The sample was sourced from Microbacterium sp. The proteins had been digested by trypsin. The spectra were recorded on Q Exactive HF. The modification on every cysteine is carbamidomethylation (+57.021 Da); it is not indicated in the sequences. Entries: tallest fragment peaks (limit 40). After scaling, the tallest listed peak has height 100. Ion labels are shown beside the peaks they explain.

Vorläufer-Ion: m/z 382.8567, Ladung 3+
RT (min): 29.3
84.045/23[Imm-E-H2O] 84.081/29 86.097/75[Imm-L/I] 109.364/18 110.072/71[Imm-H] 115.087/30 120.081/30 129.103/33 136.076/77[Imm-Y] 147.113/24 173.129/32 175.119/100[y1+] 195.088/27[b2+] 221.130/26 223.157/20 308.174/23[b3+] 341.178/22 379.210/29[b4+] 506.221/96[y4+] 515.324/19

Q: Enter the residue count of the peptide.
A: The peptide is 10 residues long.

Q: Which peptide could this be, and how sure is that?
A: HGLAYVSEDR
Match probability: 99%

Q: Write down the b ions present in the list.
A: b2, b3 and b4.